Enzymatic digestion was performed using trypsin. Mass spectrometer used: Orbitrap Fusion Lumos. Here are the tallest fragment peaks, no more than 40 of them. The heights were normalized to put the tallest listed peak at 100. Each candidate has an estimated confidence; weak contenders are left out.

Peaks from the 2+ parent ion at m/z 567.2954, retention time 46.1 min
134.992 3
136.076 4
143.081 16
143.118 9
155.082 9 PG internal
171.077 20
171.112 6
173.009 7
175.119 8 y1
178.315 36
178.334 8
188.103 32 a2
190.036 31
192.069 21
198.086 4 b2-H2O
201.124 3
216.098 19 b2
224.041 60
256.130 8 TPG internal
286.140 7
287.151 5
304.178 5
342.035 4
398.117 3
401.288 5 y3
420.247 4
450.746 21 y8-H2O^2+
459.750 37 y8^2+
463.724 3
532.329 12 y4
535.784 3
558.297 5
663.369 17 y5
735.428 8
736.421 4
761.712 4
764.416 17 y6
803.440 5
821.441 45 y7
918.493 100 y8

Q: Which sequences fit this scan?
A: {"NTPGTMMILR": "99%"}

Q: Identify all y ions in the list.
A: y1, y3, y4, y5, y6, y7 and y8.

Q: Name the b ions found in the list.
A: b2.

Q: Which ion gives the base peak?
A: At m/z 918.493 the ion is y8, which denotes the last 8 residues (PGTMMILR), charge 1+.

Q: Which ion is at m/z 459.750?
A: The peak at m/z 459.750 is the ion y8^2+, which here means the last 8 residues (PGTMMILR), charge 2+.